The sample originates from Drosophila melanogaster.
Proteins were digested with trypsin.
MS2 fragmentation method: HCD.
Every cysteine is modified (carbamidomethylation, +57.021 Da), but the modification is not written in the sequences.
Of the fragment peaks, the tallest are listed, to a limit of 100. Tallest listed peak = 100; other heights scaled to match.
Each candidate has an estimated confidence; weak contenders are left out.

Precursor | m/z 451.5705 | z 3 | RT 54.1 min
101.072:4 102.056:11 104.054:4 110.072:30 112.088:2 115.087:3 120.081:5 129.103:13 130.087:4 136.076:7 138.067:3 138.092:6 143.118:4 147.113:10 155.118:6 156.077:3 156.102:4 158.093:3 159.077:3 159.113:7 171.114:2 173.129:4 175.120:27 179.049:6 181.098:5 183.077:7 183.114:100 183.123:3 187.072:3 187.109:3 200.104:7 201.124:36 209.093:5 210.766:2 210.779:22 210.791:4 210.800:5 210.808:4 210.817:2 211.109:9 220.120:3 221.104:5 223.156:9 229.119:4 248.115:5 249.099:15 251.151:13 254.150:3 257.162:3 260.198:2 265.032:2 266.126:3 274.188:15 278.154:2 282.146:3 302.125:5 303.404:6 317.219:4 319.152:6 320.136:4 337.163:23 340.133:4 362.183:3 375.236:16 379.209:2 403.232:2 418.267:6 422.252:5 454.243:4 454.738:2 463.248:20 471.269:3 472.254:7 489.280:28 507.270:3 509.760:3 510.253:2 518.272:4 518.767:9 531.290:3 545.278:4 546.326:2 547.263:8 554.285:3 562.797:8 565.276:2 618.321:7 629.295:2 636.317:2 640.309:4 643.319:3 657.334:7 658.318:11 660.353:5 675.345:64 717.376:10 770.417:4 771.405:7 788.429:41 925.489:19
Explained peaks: y1 (175.120); y2 (274.188); y3 (375.236); y4 (489.280); y5 (618.321); y6 (675.345); y7 (788.429); y8 (925.489); y8^2+ (463.248); y10^2+ (562.797); b2 (229.119); b5 (565.276); y1-17 (158.093); y2-17 (257.162); y4-18 (471.269); y4-17 (472.254); y6-18 (657.334); y6-17 (658.318); y7-18 (770.417); y7-17 (771.405); y8-18^2+ (454.243); y8-17^2+ (454.738); y9-18^2+ (518.272); y9-17^2+ (518.767); y10-17^2+ (554.285); b2-18 (211.109); b3-18 (282.146); b5-18 (547.263); b6-18 (660.353); b7-18 (717.376); a1 (102.056); a2 (201.124); internal-VA-28 (143.118); internal-GE-28 (159.077); internal-VA (171.114); internal-GE (187.072); internal-AQ (200.104); internal-HL-28 (223.156); internal-HL (251.151); internal-QH (266.126); internal-AQH (337.163); internal-QHL (379.209); imm. Q (101.072); imm. H (110.072); imm. R-17 (112.088)
Call: EVAQHLGENTVR
Est. probability: 0.99
Monoisotopic mass: 1351.6844 Da
Share of listed intensity explained: 59%
Bond coverage: 9 of 11
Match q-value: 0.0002
Observed mass: 1351.690 Da
Cleavage: one end was not made by the enzyme
Residues whose order the peaks leave open: E1-V2, A3-Q4